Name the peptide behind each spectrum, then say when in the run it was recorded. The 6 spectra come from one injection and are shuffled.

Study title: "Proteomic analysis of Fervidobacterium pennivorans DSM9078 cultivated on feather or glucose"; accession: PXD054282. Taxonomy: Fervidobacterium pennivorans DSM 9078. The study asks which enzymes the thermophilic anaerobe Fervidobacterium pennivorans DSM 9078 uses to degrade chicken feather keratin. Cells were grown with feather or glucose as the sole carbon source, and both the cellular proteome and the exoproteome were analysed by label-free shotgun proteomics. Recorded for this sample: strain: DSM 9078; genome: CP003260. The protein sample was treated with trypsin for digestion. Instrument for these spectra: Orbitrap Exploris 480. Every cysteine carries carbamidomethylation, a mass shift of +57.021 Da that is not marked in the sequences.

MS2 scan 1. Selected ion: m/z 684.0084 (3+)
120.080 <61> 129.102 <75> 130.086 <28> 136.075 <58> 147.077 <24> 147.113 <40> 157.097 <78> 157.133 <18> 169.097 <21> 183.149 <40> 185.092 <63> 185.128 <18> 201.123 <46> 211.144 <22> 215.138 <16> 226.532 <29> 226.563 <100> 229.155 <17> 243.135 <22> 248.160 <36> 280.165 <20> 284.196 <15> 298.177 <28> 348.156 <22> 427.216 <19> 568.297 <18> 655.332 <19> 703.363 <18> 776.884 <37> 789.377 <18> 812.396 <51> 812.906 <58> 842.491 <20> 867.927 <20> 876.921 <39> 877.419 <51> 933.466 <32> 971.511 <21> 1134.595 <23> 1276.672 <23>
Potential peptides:
* SPLEAFEAAYEHEKSITK | 99%
Annotated peaks: y1 at 147.113, y2 at 248.160, y8 at 971.511, y9 at 1134.595, y11 at 1276.672, y12^2 at 703.363, y13^2 at 776.884, y14^2 at 812.396, y15^2 at 876.921, y16^2 at 933.466, b2 at 185.092, b3 at 298.177, b4 at 427.216, y1-H2O at 129.102, y1-NH3 at 130.086, y15-H2O^2 at 867.927, b3-H2O at 280.165, a2 at 157.097, internal PL-CO at 183.149, internal SI at 201.123, internal PL at 211.144, internal IT at 215.138, internal LE at 243.135, internal EAF at 348.156, Imm-F at 120.080, Imm-Y at 136.075, y15^2 iso1 at 877.419
Eluted at 71.0 min

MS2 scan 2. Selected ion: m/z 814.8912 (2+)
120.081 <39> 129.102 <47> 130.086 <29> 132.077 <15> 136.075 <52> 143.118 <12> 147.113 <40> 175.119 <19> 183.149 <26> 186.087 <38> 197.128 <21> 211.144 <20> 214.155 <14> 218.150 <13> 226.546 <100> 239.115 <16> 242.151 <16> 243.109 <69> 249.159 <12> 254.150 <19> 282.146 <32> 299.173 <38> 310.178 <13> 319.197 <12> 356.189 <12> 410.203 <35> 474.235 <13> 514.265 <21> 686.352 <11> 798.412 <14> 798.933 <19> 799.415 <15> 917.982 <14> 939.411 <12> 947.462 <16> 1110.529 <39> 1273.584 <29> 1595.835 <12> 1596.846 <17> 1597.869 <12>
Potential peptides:
* GGQLYYNFTAGFYK | 99%
Annotated peaks: y1 at 147.113, y2 at 310.178, y4 at 514.265, y6 at 686.352, y8 at 947.462, y8^2 at 474.235, y9 at 1110.529, y10 at 1273.584, b3 at 243.109, b4 at 356.189, y1-H2O at 129.102, y1-NH3 at 130.086, internal GQL at 299.173, Imm-F at 120.081, Imm-Y at 136.075
Eluted at 82.2 min

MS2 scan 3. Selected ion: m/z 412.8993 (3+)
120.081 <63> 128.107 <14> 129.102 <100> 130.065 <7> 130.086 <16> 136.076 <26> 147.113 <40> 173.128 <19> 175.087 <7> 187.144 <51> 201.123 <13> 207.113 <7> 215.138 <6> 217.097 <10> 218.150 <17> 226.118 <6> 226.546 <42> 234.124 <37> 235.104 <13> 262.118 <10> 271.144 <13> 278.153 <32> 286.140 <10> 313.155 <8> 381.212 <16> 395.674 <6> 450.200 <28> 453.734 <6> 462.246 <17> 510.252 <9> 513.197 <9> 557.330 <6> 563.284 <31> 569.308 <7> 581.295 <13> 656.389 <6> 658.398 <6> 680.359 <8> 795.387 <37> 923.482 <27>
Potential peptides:
* VTIKDVAEYAK | 99%
Annotated peaks: y1 at 147.113, y2 at 218.150, y3 at 381.212, y4 at 510.252, y5 at 581.295, y6 at 680.359, y7 at 795.387, y8 at 923.482, y8^2 at 462.246, y10^2 at 569.308, b2 at 201.123, b5 at 557.330, b6 at 656.389, y1-H2O at 129.102, y1-NH3 at 130.086, y5-H2O at 563.284, y8-NH3^2 at 453.734, a2 at 173.128, internal DVA at 286.140, Imm-Y at 136.076
Eluted at 47.9 min

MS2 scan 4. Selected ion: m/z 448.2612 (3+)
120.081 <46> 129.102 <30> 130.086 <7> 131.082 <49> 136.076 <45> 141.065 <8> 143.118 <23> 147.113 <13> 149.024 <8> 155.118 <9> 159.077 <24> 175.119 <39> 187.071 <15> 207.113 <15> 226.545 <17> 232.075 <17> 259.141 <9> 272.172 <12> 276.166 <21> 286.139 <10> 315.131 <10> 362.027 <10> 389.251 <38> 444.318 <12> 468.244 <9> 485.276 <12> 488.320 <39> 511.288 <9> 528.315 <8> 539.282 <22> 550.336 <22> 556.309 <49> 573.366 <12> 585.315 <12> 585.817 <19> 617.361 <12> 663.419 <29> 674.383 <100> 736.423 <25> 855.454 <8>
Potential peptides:
* KIENAIGEVITR | 99%
Annotated peaks: y1 at 175.119, y2 at 276.166, y3 at 389.251, y4 at 488.320, y5 at 617.361, y6 at 674.383, b4 at 485.276, b5 at 556.309, b8 at 855.454, y2-NH3 at 259.141, b4-NH3 at 468.244, b5-NH3 at 539.282, a5 at 528.315, internal GE-CO at 159.077, internal GE at 187.071, internal GEV at 286.139, internal ENA at 315.131
Eluted at 47.2 min

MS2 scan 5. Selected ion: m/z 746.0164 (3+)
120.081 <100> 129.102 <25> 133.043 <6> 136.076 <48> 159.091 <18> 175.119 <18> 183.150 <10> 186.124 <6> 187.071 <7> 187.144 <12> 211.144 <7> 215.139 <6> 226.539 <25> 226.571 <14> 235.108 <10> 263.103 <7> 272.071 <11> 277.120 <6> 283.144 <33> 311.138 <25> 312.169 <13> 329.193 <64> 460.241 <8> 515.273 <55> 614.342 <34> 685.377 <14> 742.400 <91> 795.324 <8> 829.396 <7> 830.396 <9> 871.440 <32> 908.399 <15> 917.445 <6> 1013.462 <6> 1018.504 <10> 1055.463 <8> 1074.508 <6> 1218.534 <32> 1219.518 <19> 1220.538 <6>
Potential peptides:
* YFLKDYSGEDFEGAVWPGR | 99%
Annotated peaks: y1 at 175.119, y3 at 329.193, y4 at 515.273, y5 at 614.342, y6 at 685.377, y7 at 742.400, y8 at 871.440, y9 at 1018.504, b2 at 311.138, b6 at 830.396, b7 at 917.445, b10 at 1218.534, y3-NH3 at 312.169, a2 at 283.144, internal GE at 187.071, internal DF-CO at 235.108, internal DF at 263.103, internal FE at 277.120, Imm-F at 120.081, Imm-Y at 136.076, Imm-W at 159.091
Eluted at 81.5 min

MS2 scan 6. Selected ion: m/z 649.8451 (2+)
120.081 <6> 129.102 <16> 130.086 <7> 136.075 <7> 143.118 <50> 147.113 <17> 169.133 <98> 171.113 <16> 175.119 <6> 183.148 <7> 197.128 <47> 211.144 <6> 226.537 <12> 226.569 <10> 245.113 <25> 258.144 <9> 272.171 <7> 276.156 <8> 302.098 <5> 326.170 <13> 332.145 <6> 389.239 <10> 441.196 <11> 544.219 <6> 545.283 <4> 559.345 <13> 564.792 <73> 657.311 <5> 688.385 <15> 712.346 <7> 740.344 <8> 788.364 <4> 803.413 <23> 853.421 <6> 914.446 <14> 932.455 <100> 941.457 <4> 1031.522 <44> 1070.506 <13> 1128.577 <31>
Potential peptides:
* AVPVEDEGLLEK | 99%
Annotated peaks: y1 at 147.113, y2 at 276.156, y3 at 389.239, y5 at 559.345, y6 at 688.385, y7 at 803.413, y8 at 932.455, y9 at 1031.522, y10 at 1128.577, y10^2 at 564.792, b2 at 171.113, b7 at 740.344, y1-H2O at 129.102, y1-NH3 at 130.086, y2-H2O at 258.144, y8-H2O at 914.446, a2 at 143.118, a7 at 712.346, internal VP-CO at 169.133, internal VP at 197.128, internal DEG at 302.098, internal PVE at 326.170, internal PVED at 441.196
Eluted at 53.9 min